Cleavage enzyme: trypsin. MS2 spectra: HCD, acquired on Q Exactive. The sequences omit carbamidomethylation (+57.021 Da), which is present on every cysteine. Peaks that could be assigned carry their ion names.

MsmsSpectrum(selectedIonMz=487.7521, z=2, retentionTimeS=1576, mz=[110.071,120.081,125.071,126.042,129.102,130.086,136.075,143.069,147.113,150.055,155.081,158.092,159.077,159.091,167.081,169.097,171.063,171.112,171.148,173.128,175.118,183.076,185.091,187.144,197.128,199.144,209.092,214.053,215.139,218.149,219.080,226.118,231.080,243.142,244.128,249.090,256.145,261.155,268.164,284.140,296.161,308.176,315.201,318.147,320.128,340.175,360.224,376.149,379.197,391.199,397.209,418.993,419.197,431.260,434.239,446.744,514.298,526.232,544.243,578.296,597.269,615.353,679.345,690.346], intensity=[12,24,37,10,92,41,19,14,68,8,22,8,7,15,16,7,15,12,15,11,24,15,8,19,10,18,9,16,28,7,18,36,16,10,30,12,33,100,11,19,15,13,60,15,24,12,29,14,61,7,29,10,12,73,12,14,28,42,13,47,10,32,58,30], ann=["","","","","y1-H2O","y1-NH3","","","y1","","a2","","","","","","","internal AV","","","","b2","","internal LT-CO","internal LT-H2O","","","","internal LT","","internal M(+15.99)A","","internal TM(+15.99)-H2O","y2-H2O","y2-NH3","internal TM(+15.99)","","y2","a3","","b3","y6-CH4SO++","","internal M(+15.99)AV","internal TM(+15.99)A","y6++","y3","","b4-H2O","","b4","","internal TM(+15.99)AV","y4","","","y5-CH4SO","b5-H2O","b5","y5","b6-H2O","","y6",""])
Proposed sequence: (-17.03)-QALTM(+15.99)AVNK
Posterior probability: 99%
Theoretical neutral mass: 973.4903 Da
Precursor error: -0.6 ppm
Bond coverage: 7 of 8
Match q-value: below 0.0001
Neutral mass: 973.490 Da